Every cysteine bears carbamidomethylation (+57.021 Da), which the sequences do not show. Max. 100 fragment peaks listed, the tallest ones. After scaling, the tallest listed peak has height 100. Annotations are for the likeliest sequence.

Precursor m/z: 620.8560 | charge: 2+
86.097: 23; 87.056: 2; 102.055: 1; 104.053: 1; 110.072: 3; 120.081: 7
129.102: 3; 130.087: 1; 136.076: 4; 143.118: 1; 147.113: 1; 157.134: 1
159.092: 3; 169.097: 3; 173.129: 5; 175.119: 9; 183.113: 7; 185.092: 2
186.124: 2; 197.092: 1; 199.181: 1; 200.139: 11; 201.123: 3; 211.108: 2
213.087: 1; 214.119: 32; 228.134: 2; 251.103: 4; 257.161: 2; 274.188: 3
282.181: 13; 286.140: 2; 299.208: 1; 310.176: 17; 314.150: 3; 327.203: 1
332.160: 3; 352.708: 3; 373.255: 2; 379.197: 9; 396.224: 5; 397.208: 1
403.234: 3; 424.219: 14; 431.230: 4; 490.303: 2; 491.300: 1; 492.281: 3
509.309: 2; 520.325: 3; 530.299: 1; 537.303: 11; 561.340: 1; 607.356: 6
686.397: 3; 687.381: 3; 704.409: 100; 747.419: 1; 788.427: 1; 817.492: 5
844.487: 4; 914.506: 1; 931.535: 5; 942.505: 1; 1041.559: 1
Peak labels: 147.113 [y1]; 310.176 [y2]; 424.219 [y3]; 537.303 [y4]; 704.409 [b6]; 352.708 [b6++]; 817.492 [b7]; 931.535 [b8]; 129.102 [y1-H2O]; 130.087 [y1-NH3]; 686.397 [b6-H2O]; 687.381 [b6-NH3]; 914.506 [b8-NH3]; 173.129 [int(SL-CO)]; 183.113 [int(SL-H2O)]; 200.139 [int(LN-CO)]; 201.123 [int(SL)]; 228.134 [int(LN)]; 86.097 [L/I immonium]; 87.056 [N immonium]; 120.081 [F immonium]; 136.076 [Y immonium]
Best hit: KNKFVSLNYK [50%]; else KNKFVSLYNK [25%]
The order of two neighbouring residues is in doubt.
Observed mass: 1239.697 Da

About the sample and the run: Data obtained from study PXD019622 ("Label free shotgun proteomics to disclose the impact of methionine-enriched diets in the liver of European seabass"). Sample source (organism): Dicentrarchus labrax. The sample: material: liver; time: 85 days of feeding. The protein sample was treated with trypsin for digestion. Note that the instrument was Q Exactive.